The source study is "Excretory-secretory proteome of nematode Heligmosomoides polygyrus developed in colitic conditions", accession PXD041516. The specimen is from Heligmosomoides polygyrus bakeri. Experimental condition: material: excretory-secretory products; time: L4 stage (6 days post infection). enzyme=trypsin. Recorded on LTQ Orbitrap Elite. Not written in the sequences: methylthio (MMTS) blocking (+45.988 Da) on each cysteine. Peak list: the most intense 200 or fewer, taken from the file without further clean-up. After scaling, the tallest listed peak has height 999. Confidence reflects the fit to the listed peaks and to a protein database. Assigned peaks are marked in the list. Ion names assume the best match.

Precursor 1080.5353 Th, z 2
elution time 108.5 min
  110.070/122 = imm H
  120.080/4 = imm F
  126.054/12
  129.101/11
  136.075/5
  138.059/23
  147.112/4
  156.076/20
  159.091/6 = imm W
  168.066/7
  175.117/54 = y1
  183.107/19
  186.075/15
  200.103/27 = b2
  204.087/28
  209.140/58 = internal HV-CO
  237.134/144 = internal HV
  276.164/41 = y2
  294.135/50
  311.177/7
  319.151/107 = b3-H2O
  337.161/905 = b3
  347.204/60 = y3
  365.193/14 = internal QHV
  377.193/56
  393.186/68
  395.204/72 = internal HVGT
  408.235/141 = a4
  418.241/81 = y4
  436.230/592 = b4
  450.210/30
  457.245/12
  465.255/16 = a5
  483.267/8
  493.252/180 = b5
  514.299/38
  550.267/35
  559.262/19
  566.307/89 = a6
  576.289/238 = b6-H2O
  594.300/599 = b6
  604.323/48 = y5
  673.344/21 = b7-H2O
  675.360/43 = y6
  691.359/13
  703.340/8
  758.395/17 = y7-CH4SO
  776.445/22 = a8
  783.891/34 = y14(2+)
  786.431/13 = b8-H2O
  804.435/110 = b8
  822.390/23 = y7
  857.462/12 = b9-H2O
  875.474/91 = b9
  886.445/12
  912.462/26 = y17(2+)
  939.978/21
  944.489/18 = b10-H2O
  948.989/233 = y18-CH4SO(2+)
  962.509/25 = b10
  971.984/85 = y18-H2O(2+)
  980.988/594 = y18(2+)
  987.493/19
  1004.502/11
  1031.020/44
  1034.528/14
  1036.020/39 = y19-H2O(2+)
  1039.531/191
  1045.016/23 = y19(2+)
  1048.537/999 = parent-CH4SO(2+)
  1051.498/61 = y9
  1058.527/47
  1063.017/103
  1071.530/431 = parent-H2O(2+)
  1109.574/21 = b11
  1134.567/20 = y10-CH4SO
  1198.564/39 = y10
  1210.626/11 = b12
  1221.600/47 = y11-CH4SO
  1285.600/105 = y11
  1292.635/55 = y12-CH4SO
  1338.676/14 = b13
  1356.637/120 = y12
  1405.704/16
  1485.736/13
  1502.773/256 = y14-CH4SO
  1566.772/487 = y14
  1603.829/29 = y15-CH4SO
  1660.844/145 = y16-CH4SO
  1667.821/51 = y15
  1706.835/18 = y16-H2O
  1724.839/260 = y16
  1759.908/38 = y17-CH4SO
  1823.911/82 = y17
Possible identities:
1. AQHVGTPIASFTQM(+15.99)AWAATR, probability 99%
Cleavages seen: 18 of 19
Source protein: Venom allergen/ancylostoma secreted protein-like 1 isoform 3 (G4XWW5)
Protein positions: 384-403
Residues whose order the peaks leave open: P7-I8